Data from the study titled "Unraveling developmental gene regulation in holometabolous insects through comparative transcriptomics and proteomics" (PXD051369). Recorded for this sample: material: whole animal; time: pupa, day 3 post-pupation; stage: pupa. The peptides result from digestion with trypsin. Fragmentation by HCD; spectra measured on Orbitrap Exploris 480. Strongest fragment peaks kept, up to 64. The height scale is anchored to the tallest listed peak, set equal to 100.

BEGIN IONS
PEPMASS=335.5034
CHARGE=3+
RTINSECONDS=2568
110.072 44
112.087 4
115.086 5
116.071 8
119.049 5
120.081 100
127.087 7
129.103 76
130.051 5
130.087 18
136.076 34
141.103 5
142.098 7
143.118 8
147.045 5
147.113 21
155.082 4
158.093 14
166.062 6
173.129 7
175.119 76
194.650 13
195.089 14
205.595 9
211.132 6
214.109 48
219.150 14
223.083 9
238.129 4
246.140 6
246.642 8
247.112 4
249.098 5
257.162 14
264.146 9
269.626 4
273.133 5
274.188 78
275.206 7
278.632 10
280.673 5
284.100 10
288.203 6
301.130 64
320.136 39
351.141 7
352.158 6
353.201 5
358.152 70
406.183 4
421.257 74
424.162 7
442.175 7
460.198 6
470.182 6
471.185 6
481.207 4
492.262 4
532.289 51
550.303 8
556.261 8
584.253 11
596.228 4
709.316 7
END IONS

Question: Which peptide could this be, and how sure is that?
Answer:
1) YHGPEFVR [confident, 99%]

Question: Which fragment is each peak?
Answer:
175.119: y(1)
274.188: y(2)
421.257: y(3)
211.132: y(3) 2+
550.303: y(4)
301.130: b(2)
358.152: b(3)
584.253: b(5)
158.093: y(1)-NH3
257.162: y(2)-NH3
532.289: y(4)-H2O
273.133: a(2)
127.087: internal GP-CO
155.082: internal GP
195.089: internal HG
110.072: Imm-H
112.087: Imm-R-NH3
120.081: Imm-F
136.076: Imm-Y